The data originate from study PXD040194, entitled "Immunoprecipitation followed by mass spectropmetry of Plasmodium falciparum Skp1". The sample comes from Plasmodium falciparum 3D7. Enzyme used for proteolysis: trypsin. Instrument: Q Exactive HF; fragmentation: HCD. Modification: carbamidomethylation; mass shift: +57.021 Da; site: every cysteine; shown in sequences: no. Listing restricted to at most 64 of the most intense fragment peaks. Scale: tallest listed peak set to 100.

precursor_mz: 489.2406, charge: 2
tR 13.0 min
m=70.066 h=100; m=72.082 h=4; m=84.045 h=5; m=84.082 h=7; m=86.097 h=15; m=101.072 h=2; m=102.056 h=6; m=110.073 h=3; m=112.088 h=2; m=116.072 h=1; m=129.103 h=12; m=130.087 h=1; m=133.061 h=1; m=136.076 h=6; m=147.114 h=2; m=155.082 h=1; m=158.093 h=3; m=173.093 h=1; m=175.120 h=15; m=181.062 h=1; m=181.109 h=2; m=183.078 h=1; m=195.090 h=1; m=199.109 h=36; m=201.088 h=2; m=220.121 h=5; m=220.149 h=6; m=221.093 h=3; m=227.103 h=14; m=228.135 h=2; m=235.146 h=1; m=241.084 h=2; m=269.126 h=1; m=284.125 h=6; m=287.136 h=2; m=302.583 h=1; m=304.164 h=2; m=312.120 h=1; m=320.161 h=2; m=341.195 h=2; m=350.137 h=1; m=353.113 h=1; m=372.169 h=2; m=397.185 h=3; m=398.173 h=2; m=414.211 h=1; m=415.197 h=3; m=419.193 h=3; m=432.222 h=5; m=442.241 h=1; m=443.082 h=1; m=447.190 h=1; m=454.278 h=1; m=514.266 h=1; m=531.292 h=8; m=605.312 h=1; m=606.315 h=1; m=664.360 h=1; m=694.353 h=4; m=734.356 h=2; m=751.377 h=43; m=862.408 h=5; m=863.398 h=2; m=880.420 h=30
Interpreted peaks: y1 +R 175.120 | y2 +E 304.164 | y3 +Q 432.222 | y4 +V 531.292 | y5 +Y 694.353 | y6 +G 751.377 | y7 +E 880.420 | b2 +PE 227.103 | b3 +G 284.125 | b4 +Y 447.190 | y1-NH3 158.093 | y2-NH3 287.136 | y3-H2O 414.211 | y3-NH3 415.197 | y4-NH3 514.266 | y6-NH3 734.356 | y7-H2O 862.408 | y7-NH3 863.398 | a2 199.109 | a4 419.193 | int GY 221.093 | int VQ 228.135 | int GYV 320.161 | int EGY 350.137 | immonium P 70.066 | immonium V 72.082 | immonium E-H2O 84.045 | immonium Q 101.072 | immonium E 102.056 | immonium R-NH3 112.088 | immonium Y 136.076
Match: PEGYVQER [99%]
Modifications: none | Elemental formula: C42H64N12O15 | Calculated monoisotopic mass: 976.4614 Da | Matched intensity: 79% | Bonds covered: 7 of 7 | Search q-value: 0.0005 | Taxon: Aequorea victoria | Peptide ends: one end was not made by the enzyme